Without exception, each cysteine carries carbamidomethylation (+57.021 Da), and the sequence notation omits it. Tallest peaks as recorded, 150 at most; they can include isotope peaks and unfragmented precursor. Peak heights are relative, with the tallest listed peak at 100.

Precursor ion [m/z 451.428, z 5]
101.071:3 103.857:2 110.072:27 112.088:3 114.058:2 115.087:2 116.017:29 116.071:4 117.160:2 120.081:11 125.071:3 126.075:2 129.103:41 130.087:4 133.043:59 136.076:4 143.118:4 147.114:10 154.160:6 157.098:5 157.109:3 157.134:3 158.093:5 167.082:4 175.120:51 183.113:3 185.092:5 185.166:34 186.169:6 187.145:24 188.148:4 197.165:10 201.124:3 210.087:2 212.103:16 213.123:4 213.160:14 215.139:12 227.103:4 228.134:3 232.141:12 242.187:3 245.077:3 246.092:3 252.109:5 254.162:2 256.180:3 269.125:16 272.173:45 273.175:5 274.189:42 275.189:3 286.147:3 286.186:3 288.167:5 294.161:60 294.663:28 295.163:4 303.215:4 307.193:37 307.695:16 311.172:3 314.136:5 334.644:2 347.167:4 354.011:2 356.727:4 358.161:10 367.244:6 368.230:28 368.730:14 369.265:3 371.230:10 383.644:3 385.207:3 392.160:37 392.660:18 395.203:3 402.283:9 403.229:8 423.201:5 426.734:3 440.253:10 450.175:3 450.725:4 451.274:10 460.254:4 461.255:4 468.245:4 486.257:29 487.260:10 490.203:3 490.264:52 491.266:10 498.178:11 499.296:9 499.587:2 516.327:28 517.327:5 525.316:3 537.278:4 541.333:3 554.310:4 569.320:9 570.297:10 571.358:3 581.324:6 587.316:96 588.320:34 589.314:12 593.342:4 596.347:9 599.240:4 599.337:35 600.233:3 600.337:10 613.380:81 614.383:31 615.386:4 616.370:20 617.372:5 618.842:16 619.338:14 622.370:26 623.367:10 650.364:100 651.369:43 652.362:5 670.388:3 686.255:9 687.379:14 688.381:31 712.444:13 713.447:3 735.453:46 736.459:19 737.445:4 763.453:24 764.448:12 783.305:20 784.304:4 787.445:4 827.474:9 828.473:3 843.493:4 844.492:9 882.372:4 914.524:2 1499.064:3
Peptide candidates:
* KLEDLCPSTHNMDVPNVKR, 99%
PTMs: only the fixed ones | Chemical formula: C94H157N29O31S2 | Theoretical neutral mass: 2252.1042 Da | Share of listed intensity explained: 28% | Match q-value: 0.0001 | Protein: Eukaryotic translation initiation factor 5A (tif-51, P38672) | Position in protein: 75-93 | Species: Neurospora crassa | Order not fixed by the main ion series: K1-L2, C6-M12
Fragment ions: Imm-H = 110.072 | Imm-R-NH3 = 112.088 | Imm-C(cam) = 133.043 | y1-H2O+ = 157.109 | y1-NH3+ = 158.093 | y1+ = 175.120 | b2+ = 242.187 | y2-NH3+ = 286.186 | y2+ = 303.215 | y5++ = 307.193 | y5++ isotope = 307.695 | int. VPN = 311.172 | y6++ = 356.727 | int. LED = 358.161 | b3+ = 371.230 | y3+ = 402.283 | int. PSTH = 423.201 | b4-H2O+ = 468.245 | b4+ = 486.257 | b4+ isotope = 487.260 | int. HNMD = 498.178 | y4-NH3+ = 499.296 | y4+ = 516.327 | y4+ isotope = 517.327 | y5-NH3+ = 596.347 | b5+ = 599.337 | b5+ isotope = 600.337 | y5+ = 613.380 | y5+ isotope = 614.383 | y5+ 2nd isotope = 615.386 | y6+ = 712.444 | y6+ isotope = 713.447 | y7+ = 827.474 | y7+ isotope = 828.473

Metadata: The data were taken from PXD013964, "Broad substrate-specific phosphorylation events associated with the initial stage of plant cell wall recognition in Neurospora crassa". Organism: Neurospora crassa. Sample conditions: strain: FGSC 2489; genotype: wild type; medium: Vogel's salts, pre-grown on 2% sucrose; treatment: D-xylose; dose: 2 mM; time: 2 minute. The digest was prepared with trypsin. Spectra were acquired on Q Exactive.